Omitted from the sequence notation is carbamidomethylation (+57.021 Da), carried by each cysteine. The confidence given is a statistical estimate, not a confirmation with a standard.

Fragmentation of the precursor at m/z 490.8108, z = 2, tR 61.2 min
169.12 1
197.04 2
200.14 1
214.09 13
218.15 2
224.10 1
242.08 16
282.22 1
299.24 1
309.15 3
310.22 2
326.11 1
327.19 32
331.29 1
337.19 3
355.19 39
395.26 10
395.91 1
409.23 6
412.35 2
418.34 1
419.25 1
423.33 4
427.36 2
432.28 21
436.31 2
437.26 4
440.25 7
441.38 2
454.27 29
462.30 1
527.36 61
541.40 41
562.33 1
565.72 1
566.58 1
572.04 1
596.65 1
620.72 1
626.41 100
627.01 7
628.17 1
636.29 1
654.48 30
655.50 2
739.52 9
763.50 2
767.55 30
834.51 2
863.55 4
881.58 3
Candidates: unassigned

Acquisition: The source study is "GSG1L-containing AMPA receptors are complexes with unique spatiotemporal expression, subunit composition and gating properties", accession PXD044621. Origin (species): Rattus norvegicus. Affinity purification from solubilized rat brain membranes; SDS-PAGE, silver stain, lanes cut in two, in-gel trypsin digestion; nano-LC C18 reversed phase, Orbitrap Elite, positive ESI, CID top-10 data-dependent acquisition. The sample: material: brain membranes; extract: affinity purified protein complexes, in-gel tryptic digest. Protease: trypsin. Note that the instrument was LTQ Orbitrap Elite. Fragment masses are of low resolution, good to about 0.5 m/z.